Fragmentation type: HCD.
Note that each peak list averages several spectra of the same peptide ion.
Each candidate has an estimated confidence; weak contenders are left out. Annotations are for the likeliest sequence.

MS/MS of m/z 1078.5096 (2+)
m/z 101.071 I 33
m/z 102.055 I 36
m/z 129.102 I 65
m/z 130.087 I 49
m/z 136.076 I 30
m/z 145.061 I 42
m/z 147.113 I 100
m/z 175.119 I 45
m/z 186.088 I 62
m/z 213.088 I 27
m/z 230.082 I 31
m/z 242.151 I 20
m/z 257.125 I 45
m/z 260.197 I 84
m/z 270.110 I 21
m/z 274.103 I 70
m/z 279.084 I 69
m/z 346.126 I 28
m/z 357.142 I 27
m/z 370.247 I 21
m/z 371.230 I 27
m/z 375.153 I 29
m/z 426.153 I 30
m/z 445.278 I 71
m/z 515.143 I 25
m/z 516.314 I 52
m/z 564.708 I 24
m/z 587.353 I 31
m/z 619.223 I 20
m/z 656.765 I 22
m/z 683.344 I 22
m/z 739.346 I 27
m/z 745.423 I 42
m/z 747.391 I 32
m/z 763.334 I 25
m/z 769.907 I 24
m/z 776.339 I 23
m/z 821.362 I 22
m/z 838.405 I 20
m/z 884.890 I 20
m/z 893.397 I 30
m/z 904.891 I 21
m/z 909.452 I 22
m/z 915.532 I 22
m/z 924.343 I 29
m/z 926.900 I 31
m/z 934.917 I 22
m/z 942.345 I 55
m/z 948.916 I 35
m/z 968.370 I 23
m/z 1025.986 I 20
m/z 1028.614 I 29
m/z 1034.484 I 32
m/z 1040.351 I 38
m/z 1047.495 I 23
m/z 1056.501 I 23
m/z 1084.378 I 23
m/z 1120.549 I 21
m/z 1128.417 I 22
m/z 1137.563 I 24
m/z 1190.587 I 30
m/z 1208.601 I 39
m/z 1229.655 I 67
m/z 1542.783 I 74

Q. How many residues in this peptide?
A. A total of 22 residues.

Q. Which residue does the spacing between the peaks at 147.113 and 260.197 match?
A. Peak-to-peak difference 113.084; matches leucine or isoleucine (L/I), residue mass 113.084.

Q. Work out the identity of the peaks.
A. y1 +K = 147.11, y2 +I = 260.20, y4 +GQ = 445.28, y5 +A = 516.31, y6 +A = 587.35, y8 +GT = 745.42, y10 +AV = 915.53, y11 +L = 1028.61, b2 +SG = 145.06, b3 +E = 274.10, b4 +T = 375.15, b6 +ED = 619.22, b11 = 1128.42, y1-18 = 129.10, y1-17 = 130.09, y3-18 = 370.25, y3-17 = 371.23, y21-18^2+ = 1025.99, b4-18 = 357.14, int AGQ = 257.13, int TED = 346.13, imm. Q = 101.07, imm. E = 102.06

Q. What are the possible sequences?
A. SGETEDATIADLAVGTAAGQIK with a potassium ion in place of a proton (+37.956 Da); the site is not settled
Probability correct: 0.99

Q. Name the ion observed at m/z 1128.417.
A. mz=1128.417; ion=b11; description=the first 11 residues (SGETEDATIAD), charge 1+

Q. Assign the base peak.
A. Peak m/z 147.113 -> y1: the last residue (K), charge 1+.

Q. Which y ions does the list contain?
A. y1, y2, y4, y5, y6, y8, y10 and y11.